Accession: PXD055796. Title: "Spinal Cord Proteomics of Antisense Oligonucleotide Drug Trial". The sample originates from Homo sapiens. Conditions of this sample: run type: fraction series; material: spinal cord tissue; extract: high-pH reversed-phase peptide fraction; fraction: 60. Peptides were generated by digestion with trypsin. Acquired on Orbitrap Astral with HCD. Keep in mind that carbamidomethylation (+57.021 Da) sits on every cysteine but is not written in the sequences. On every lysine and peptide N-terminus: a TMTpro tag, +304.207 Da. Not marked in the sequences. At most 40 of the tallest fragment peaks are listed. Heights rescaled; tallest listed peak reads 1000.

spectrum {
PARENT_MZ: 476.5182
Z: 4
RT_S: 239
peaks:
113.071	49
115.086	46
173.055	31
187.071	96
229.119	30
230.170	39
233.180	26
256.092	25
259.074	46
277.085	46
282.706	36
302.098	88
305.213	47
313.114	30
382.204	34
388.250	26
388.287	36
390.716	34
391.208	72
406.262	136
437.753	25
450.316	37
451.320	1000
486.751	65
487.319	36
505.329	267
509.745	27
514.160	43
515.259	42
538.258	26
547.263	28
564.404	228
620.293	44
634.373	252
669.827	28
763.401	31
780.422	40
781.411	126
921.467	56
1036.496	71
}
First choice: TVEM[+15.9949]RDGEVIK at M+2
Estimated probability: 0.90
Alternative assignments: none
Chemical formula: C69[13C]14H143N17[15N]4O26S | Monoisotopic mass: 1900.0585 Da | Bond coverage: 6 of 10 | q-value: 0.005 | Protein match: Glial fibrillary acidic protein (GFAP, P14136) | Protein positions: 412-422 | Organism: Homo sapiens | Neutral mass: 1902.044 Da (M+2 peak) | Residues the ladder does not order: R5-V9
Peak identities: y1 451.32; b2 505.33; b3 634.37; y2 564.40; b1 406.26; b4 781.41; int. GE 187.07; int. DGE 302.10; whole tag 305.21; int. EM[+15.9949] 277.09; int. EM[+15.9949]-H2O 259.07; y2²⁺ 282.71; b2-H2O 487.32; b4-H2O 763.40; int. DG 173.06; int. VE 229.12; y4-NH3²⁺ 388.25